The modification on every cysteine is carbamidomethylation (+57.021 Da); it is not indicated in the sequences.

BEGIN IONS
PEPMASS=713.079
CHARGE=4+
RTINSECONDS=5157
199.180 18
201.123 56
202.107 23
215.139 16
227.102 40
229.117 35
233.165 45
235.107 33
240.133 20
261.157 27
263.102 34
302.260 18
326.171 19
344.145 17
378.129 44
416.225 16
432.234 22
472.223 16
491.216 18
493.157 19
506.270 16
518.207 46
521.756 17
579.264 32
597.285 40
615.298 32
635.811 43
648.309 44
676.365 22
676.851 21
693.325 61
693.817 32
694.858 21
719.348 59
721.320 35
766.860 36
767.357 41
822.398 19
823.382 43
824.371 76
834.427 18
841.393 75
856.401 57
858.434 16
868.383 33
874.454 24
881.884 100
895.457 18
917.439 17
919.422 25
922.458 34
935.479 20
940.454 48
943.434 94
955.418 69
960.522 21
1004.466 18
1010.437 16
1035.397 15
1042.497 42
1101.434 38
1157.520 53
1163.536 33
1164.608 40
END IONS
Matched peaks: 201.123 internal-DL-CO; 227.102 internal-PE; 229.117 internal-DL; 235.107 internal-FD-CO; 240.133 b2-H2O; 263.102 internal-FD; 326.171 internal-DLP; 344.145 internal-DLD; 378.129 internal-FDD; 432.234 y3; 472.223 y8(2+); 491.216 internal-EVFD; 493.157 internal-DDFD; 521.756 y9(2+); 579.264 y10(2+); 597.285 b5-H2O; 615.298 b5; 635.811 y11(2+); 648.309 y5; 693.325 y12(2+); 719.348 y6; 766.860 y13(2+); 767.357 y13(2+) 13C; 823.382 b7-H2O; 824.371 y14(2+); 841.393 b7; 856.401 y7; 881.884 y15(2+); 922.458 b8-H2O; 940.454 b8; 943.434 y8; 955.418 y16(2+); 1042.497 y9; 1157.520 y10
Top candidate: EKEDLPEVFDDFDLDVSHASEAWR
ID confidence: 0.99
Modified residues: none | Calculated mass: 2848.2828 Da | Backbone bonds with an ion: 15 of 23 | Source protein: FCP1 homology domain-containing protein (Esi_0146_0063, D7FKN5) | Measured neutral mass: 2848.287 Da

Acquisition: The material is from Ectocarpus siliculosus. The study surveys histone post-translational modifications in the brown alga Ectocarpus by mass spectrometry of gel-purified histones. It combines this census with ChIP-seq and RNA-seq of sporophyte and gametophyte generations to relate histone marks to generation-biased gene expression. The deposited runs are identification runs. The sample: strain: Ec32; material: histones from isolated nuclei; extract: acid-extracted histones, SDS-PAGE gel band, protease digest. Proteins were subjected to digestion with trypsin. Peptides were fragmented with HCD and the spectra were recorded on Q Exactive HF-X.